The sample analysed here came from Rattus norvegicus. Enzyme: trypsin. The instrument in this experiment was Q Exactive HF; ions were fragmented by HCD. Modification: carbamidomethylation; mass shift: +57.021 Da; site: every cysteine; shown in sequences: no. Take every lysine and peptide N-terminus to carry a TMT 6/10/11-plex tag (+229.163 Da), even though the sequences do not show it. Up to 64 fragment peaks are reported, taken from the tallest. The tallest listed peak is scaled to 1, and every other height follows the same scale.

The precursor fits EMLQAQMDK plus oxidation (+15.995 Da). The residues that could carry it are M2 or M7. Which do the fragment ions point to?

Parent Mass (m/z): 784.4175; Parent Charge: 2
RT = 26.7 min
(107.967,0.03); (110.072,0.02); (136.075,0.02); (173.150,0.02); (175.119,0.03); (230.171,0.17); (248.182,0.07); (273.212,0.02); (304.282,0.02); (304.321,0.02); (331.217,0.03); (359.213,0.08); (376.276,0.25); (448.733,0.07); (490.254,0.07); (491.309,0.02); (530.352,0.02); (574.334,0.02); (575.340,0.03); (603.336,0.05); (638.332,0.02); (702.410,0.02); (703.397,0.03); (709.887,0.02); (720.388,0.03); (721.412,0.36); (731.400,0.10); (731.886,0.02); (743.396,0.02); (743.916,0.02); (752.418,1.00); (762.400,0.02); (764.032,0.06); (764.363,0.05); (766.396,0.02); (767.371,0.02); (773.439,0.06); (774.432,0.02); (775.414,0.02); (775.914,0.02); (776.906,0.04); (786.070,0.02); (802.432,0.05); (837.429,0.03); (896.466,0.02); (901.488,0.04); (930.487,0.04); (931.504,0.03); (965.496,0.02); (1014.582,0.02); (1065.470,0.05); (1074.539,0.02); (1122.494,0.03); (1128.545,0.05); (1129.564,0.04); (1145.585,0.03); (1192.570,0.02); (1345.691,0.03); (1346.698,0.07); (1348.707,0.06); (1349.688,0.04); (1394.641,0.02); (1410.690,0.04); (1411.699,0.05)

A fit to b2 at 490.254, b3 at 603.336 and b4 at 731.400 is obtained with M7 and not with M2. The modification lies on M7, hence EMLQAQM(+15.99)DK.

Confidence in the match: 0.99
Assigned peaks: cleaved tag = 230.171, a1 = 331.217, b1 = 359.213, y1 = 376.276, b2 = 490.254, y2 = 491.309, a3 = 575.340, b3 = 603.336, y3 = 638.332, a4 = 703.397, b4 = 731.400, precursor-64^2 = 752.418, y4 = 766.396, y5-64 = 773.439, precursor-18^2 = 775.414, precursor-17^2 = 775.914, b5 = 802.432, y5 = 837.429, y6-64 = 901.488, b6 = 930.487, y6 = 965.496, y7-64 = 1014.582, b8 = 1192.570